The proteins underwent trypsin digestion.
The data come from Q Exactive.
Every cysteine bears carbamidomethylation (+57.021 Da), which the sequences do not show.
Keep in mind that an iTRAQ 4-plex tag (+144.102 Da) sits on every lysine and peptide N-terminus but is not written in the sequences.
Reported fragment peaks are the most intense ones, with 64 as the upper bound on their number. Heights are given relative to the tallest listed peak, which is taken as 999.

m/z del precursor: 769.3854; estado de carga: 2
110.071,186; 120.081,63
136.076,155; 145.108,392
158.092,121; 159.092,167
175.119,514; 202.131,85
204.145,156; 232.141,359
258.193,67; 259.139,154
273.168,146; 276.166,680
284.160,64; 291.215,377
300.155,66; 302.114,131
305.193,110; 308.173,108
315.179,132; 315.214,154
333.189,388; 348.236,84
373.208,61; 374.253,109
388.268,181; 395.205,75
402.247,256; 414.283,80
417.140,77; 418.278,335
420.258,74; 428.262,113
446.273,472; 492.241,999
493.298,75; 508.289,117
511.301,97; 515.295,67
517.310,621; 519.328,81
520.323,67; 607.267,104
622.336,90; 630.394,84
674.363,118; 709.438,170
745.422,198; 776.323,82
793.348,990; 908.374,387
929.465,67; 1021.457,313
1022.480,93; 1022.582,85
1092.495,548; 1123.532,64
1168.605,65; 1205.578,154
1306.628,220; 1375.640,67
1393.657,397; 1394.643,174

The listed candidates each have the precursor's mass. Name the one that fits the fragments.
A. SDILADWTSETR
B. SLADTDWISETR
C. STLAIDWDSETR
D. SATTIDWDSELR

C
b and y ions that find a matching peak: 5 for A, 5 for B, 16 for C and 3 for D.

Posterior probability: 99%
Marked peaks:
ion	m/z
intact tag	145.108
y1-NH3	158.092
W immonium	159.092
y1	175.119
a1	204.145
b1	232.141
y2-NH3	259.139
y2	276.166
int AID	300.155
int DW	302.114
a2	305.193
b2-H2O	315.179
b2	333.189
int DWD	417.140
a3	418.278
b3-H2O	428.262
b3	446.273
y4	492.241
b4	517.310
y5	607.267
b5	630.394
b6	745.422
y6-NH3	776.323
y6	793.348
y7	908.374
y8	1021.457
y9	1092.495
y10	1205.578
y11	1306.628